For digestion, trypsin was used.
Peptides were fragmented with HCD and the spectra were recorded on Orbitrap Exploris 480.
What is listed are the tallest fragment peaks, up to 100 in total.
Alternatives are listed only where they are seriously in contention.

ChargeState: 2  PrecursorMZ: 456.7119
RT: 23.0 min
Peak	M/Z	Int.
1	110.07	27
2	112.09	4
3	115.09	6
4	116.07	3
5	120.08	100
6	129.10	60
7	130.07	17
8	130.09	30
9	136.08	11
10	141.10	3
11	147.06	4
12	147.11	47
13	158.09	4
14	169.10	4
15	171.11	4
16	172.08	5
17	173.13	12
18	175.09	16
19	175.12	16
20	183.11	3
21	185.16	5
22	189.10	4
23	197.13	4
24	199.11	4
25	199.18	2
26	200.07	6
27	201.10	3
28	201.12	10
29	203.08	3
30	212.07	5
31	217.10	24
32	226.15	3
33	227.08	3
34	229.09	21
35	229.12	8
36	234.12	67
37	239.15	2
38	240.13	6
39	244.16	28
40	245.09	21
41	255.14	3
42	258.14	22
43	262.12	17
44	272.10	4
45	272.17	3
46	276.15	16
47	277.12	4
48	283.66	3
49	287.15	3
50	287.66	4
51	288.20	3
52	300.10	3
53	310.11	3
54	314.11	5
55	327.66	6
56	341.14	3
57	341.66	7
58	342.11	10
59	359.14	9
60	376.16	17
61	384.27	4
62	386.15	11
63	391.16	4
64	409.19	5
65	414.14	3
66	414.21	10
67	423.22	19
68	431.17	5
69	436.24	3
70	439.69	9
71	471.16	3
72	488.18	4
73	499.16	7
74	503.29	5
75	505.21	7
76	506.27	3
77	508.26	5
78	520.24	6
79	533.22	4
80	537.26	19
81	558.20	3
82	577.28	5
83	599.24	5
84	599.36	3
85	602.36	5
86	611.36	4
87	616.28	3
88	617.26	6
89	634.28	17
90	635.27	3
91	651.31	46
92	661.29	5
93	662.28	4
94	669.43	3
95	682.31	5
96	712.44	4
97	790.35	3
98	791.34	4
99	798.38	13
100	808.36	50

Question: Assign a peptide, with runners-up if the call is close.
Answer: NFNNFEK [secure]

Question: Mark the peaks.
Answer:
  120.08 F immonium
  129.10 y1-H2O
  130.09 y1-NH3
  147.11 y1
  229.09 int NN
  234.12 a2
  245.09 b2-NH3
  258.14 y2-H2O
  262.12 b2
  276.15 y2
  277.12 int FE
  359.14 b3-NH3
  376.16 b3
  423.22 y3
  520.24 y4-NH3
  537.26 y4
  634.28 y5-NH3
  651.31 y5
  798.38 y6

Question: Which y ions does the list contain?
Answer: y1, y2, y3, y4, y5 and y6.

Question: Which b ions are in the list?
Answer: b2 and b3.